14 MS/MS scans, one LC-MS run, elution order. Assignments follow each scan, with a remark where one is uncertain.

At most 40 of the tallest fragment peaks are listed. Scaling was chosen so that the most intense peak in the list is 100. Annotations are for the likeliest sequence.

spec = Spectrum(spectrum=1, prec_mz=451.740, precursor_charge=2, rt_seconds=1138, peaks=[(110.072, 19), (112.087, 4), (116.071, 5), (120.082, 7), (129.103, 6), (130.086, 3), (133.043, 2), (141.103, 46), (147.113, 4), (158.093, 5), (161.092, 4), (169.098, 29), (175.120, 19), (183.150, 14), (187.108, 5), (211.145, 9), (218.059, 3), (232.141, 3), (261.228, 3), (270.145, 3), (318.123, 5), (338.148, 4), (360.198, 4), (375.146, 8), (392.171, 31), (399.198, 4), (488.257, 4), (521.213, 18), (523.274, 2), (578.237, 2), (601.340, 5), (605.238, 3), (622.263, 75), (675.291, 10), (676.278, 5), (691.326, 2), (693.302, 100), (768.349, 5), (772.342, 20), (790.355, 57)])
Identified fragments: y1 +R = 175.120; y3 +GQ = 360.198; y4 +Q = 488.257; y5 +I = 601.340; y1-NH3 = 158.093; immonium R-NH3 = 112.087
Best candidate: SDVIQGQR
Match probability: 85%
Competing matches: none of these, 15%
Another precursor seems to contribute: LPATEGC(cam)R (2+, m/z 452.22): b2 = 211.145; y3 = 392.171; y4 = 521.213; y5 = 622.263; y6 = 693.302; y7 = 790.355

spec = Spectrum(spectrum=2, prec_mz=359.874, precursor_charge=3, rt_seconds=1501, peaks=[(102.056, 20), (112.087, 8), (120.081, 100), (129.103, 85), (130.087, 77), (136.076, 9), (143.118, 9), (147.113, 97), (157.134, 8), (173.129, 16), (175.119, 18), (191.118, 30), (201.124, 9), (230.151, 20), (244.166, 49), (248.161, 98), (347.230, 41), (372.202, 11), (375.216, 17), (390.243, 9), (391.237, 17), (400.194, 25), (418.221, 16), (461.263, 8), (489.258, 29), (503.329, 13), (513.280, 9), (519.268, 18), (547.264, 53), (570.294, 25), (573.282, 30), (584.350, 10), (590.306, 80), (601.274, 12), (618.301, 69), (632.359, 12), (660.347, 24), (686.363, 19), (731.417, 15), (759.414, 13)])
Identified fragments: y1 +K = 147.113; y2 +T = 248.161; y3 +V = 347.230; b3 +AFR = 375.216; b4 +N = 489.258; b5 +E = 618.301; y1-H2O = 129.103; y1-NH3 = 130.087; y2-H2O = 230.151; b5-NH3 = 601.274; a2 = 191.118; a4 = 461.263; a5 = 590.306; internal-VT-CO = 173.129; internal-VT = 201.124; internal-RNE = 400.194; internal-FRN = 418.221; internal-RNEI = 513.280; internal-FRNE = 547.264; immonium E = 102.056; immonium R-NH3 = 112.087; immonium F = 120.081
Best candidate: AFRNEIVTK
Match probability: 99%
Competing matches: none found

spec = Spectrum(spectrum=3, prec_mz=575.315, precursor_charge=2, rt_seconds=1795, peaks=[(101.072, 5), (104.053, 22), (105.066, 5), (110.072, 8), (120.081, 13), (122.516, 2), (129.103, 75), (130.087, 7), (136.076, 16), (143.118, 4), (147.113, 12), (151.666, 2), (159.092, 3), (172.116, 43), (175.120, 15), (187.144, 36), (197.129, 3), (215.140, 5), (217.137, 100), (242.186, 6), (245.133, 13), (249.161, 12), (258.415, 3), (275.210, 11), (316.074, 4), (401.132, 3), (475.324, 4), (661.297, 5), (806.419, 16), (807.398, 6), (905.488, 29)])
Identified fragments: y1 +K = 147.113; y2 +K = 275.210; y4 +SL = 475.324; y7 +DDT = 806.419; y8 +V = 905.488; b2 +MI = 245.133; y1-H2O = 129.103; y1-NH3 = 130.087; a2 = 217.137; internal-LK = 242.186; immonium M = 104.053
Best candidate: MIVDDTSLKK
Match probability: 99%
Competing matches: none found

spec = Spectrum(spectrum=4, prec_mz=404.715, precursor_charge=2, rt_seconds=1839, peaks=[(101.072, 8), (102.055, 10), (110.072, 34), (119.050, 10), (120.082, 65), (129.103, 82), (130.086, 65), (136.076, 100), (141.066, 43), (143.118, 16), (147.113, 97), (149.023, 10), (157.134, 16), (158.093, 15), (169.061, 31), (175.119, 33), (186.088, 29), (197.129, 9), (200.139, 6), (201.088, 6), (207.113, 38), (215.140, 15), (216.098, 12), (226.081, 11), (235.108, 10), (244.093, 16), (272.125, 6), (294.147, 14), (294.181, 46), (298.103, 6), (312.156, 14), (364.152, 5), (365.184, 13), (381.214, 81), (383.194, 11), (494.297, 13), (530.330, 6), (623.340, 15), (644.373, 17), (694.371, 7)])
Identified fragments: y1 +K = 147.113; y2 +F = 294.181; y3 +S = 381.214; y4 +I = 494.297; y5 +E = 623.340; b2 +AN = 186.088; y1-H2O = 129.103; y1-NH3 = 130.086; b2-NH3 = 169.061; b3-NH3 = 298.103; a2 = 158.093; internal-SF-CO = 207.113; internal-NE-CO = 216.098; internal-NE-H2O = 226.081; internal-SF = 235.108; internal-NE = 244.093; immonium E = 102.055; immonium F = 120.082
Best candidate: ANEISFK
Match probability: 99%
Competing matches: none found

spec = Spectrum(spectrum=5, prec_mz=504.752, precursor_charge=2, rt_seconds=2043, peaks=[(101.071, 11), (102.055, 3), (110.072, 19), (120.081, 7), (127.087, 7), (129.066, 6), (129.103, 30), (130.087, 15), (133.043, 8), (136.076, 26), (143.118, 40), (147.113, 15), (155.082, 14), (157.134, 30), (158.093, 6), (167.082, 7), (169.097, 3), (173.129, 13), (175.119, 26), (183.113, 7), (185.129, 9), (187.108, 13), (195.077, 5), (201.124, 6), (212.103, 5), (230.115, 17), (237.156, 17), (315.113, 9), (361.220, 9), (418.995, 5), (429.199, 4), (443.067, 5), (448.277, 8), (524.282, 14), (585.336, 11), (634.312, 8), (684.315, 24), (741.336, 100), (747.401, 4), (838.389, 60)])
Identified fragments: y1 +R = 175.119; y3 +SV = 361.220; y4 +Y = 524.282; y5 +C(cam) = 684.315; y6 +G = 741.336; y7 +P = 838.389; y1-NH3 = 158.093; a2 = 143.118; internal-PG-CO = 127.087; internal-PG = 155.082; internal-SV-H2O = 169.097; internal-SV = 187.108; internal-PGC(cam) = 315.113; immonium C(cam) = 133.043; immonium Y = 136.076
Best candidate: GIPGC(cam)YSVR
Match probability: 99%
Competing matches: none found

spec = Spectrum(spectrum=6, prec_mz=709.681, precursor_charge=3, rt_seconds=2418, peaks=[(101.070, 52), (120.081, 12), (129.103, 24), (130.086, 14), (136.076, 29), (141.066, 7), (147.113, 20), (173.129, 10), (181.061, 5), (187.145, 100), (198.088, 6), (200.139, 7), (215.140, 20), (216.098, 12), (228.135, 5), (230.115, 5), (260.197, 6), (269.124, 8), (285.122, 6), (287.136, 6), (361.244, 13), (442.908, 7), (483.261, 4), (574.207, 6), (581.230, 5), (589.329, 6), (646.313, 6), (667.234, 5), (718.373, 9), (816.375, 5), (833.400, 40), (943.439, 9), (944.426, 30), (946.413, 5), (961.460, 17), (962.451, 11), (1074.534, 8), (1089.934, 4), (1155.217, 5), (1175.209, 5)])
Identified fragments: y1 +K = 147.113; y2 +L = 260.197; y3 +T = 361.244; y5 +NN = 589.329; y6 +E = 718.373; y7 +D = 833.400; y8 +Q = 961.460; y9 +I = 1074.534; b2 +TL = 215.140; y1-H2O = 129.103; y1-NH3 = 130.086; y7-NH3 = 816.375; y8-NH3 = 944.426; b5-H2O = 483.261; a2 = 187.145; internal-SQ-H2O = 198.088; internal-SQ = 216.098; internal-TQ = 230.115; internal-GTQ-H2O = 269.124; internal-GTQ = 287.136; immonium Q = 101.070; immonium Y = 136.076
Best candidate: TLGTQYSQSSIQDENNTLK
Match probability: 99%
Competing matches: none found

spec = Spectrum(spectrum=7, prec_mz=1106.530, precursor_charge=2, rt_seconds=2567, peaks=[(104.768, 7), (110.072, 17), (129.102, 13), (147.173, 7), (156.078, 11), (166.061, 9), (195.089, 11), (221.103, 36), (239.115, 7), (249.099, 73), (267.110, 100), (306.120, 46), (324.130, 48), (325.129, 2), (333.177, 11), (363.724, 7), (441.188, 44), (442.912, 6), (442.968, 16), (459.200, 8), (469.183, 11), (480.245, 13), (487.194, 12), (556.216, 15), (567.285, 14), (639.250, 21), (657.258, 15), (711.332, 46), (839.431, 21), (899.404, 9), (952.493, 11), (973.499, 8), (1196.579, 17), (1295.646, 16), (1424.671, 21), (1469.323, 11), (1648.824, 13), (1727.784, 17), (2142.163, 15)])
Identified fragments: y3 +GEK = 333.177; y4 +F = 480.245; y5 +S = 567.285; y7 +GS = 711.332; y8 +K = 839.431; y11 +EDL = 1196.579; y12 +V = 1295.646; b2 +EH = 267.110; b3 +G = 324.130; b4 +Y = 487.194; y1-H2O = 129.102; b2-H2O = 249.099; b3-H2O = 306.120; b4-H2O = 469.183; b5-H2O = 556.216; b6-H2O = 657.258; a2 = 239.115; a4 = 459.200; internal-HG = 195.089; immonium H = 110.072
Best candidate: EHGYSTIEVEDLKGSSFGEK
Match probability: 99%
Competing matches: none found

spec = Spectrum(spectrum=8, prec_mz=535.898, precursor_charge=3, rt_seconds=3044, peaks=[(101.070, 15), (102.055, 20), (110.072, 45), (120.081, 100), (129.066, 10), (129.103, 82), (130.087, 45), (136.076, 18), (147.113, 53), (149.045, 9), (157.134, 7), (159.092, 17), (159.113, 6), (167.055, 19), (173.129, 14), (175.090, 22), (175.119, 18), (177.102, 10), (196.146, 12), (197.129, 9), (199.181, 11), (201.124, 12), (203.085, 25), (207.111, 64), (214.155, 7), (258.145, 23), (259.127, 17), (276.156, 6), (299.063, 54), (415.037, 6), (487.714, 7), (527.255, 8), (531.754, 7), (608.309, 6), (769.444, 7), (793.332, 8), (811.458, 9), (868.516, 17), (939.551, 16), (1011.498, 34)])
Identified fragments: y1 +K = 147.113; y2 +E = 276.156; y6 = 793.332; y1-H2O = 129.103; y1-NH3 = 130.087; y2-H2O = 258.145; y2-NH3 = 259.127; immonium E = 102.055; immonium F = 120.081; immonium W = 159.092
Best candidate: KSMGFMMSEWDEK
Match probability: 90%
Competing matches: none found

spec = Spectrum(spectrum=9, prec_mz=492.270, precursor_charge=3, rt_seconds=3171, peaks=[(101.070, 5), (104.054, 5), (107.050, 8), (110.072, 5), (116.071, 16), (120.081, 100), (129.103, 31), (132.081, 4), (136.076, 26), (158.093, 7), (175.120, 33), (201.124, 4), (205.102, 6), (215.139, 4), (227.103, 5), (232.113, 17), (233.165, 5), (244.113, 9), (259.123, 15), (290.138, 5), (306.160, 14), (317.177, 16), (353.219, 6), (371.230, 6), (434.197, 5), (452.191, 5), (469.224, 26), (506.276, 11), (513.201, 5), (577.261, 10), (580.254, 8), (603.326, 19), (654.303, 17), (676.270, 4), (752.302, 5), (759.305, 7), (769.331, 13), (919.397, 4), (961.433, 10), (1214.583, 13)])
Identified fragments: y1 +R = 175.120; y4 +PAY = 506.276; y5 +P = 603.326; y1-NH3 = 158.093; immonium Y = 136.076
Best candidate: TAGDTVTLIPPAYR
Match probability: 60%
Competing matches: none of these, 40%

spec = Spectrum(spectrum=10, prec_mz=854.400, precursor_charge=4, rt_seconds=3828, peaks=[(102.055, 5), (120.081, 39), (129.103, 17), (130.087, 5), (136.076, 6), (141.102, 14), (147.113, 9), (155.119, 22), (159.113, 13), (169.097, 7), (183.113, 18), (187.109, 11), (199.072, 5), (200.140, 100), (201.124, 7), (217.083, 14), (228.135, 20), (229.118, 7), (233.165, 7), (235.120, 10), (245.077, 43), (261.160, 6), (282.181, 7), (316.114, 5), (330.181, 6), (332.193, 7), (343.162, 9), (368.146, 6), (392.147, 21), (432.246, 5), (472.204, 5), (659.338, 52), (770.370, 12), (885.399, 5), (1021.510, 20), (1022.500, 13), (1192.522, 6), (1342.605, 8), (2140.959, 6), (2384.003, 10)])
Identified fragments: y1 +K = 147.113; y3 +NA = 332.193; y6 +PTE = 659.338; y9 +PHQ = 1021.510; y21^2+ = 1192.522; b2 +NI = 228.135; b3 +D = 343.162; b4 +E = 472.204; y1-H2O = 129.103; y1-NH3 = 130.087; y2-NH3 = 201.124; y7-NH3 = 770.370; a2 = 200.140; internal-SV-CO = 159.113; internal-SV-H2O = 169.097; internal-SV = 187.109; internal-ES-H2O = 199.072; internal-ES = 217.083; internal-ID = 229.118; internal-FL-CO = 233.165; internal-PH = 235.120; internal-DE = 245.077; internal-FL = 261.160; internal-DEA = 316.114; internal-DEF = 392.147; immonium E = 102.055; immonium F = 120.081
Best candidate: NIDEFLSVIDEAESEKDAQEMPHQPTENAK
Match probability: 90%
Competing matches: none found

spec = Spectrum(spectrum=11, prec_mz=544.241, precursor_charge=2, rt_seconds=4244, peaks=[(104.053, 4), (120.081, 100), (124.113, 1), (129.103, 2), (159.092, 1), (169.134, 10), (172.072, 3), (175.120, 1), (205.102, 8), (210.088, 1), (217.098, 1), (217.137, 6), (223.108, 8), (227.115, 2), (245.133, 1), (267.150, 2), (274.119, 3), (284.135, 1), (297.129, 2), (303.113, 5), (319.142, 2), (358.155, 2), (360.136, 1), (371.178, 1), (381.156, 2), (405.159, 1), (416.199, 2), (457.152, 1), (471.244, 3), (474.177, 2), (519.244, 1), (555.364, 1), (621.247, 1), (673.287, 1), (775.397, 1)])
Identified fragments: y2 +FG = 223.108; b2 +LM = 245.133; b5 +GGG = 416.199; a2 = 217.137; internal-GN = 172.072; internal-MGN = 303.113; internal-GNF = 319.142; internal-GMGN = 360.136; immonium M = 104.053; immonium F = 120.081
Best candidate: LMGGGMGNFFG
Match probability: 90%
Competing matches: none found

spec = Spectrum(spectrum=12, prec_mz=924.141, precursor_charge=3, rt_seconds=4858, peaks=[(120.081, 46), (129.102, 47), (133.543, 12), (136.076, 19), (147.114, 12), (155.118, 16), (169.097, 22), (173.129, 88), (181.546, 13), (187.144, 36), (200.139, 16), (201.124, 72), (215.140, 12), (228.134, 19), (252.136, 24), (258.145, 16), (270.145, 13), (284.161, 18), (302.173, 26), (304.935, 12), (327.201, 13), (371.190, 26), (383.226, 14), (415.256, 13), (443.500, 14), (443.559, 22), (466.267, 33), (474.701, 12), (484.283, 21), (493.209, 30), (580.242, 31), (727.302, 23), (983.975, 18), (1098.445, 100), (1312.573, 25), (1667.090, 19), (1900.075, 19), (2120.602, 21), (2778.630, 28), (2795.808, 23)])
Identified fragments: y1 +K = 147.114; y4 +GC(cam)E = 493.209; y5 +S = 580.242; y6 +F = 727.302; y10 = 1098.445; y12 +TI = 1312.573; b2 +SL = 201.124; b3 +T = 302.173; y1-H2O = 129.102; y2-H2O = 258.145; b3-H2O = 284.161; b4-H2O = 371.190; b5-H2O = 484.283; a2 = 173.129; internal-PA = 169.097; internal-LT-CO = 187.144; internal-NI-CO = 200.139; internal-LT = 215.140; internal-NI = 228.134; internal-PAT-H2O = 252.136; internal-PAT = 270.145; internal-LTSL = 415.256; immonium F = 120.081
Best candidate: SLTSLIFPATISNITIGENAFSGC(cam)EK
Match probability: 90%
Competing matches: none found

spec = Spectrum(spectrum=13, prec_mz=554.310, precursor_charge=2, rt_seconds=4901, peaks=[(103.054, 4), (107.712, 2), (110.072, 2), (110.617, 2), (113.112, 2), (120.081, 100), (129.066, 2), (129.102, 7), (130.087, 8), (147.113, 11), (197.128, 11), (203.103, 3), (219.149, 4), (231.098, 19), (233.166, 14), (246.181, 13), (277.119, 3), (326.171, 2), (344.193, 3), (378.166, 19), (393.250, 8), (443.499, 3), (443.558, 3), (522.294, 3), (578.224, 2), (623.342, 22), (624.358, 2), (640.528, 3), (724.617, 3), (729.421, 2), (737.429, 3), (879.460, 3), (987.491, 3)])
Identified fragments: y1 +K = 147.113; y2 +V = 246.181; y3 +F = 393.250; y4 +E = 522.294; y5 +T = 623.342; y1-H2O = 129.102; y1-NH3 = 130.087; a2 = 197.128; internal-TE-CO = 203.103; internal-TE = 231.098; internal-EF = 277.119; internal-TEF = 378.166; immonium F = 120.081
Best candidate: (pyro)-QIFITEFVK
Match probability: 99%
Competing matches: none found

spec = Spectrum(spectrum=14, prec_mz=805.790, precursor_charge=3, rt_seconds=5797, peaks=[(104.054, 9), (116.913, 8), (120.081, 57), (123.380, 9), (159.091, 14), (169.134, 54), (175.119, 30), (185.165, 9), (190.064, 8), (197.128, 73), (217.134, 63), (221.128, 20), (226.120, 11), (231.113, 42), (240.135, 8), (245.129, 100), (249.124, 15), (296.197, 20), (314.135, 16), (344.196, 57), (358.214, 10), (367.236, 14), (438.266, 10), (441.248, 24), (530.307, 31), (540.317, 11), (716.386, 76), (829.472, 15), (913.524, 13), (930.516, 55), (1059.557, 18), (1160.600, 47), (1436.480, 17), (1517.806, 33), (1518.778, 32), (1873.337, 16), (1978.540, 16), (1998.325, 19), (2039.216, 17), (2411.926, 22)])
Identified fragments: y1 +R = 175.119; y4 +QNL = 530.307; y5 +W = 716.386; y6 +I = 829.472; y7 +T = 930.516; y8 +E = 1059.557; y9 +T = 1160.600; y12 +PFI = 1517.806; b2 +FT = 249.124; b2-H2O = 231.113; b3-H2O = 344.196; a2 = 221.128; internal-PV-CO = 169.134; internal-PV = 197.128; internal-PF-CO = 217.134; internal-AAP = 240.135; internal-PF = 245.129; internal-PVV = 296.197; internal-PFI = 358.214; internal-APVV = 367.236; internal-PVVPF = 540.317; immonium F = 120.081; immonium W = 159.091
Best candidate: FTLVAAPVVPFITETIWQNLR
Match probability: 90%
Competing matches: none found

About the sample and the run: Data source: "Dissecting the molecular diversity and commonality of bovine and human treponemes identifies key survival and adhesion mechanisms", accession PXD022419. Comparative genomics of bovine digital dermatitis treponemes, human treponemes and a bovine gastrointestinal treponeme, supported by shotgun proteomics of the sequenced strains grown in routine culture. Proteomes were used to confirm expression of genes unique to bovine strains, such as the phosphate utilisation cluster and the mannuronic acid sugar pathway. Sample details: material: cell pellet. The protein sample was treated with trypsin for digestion. Analysis was carried out on Q Exactive.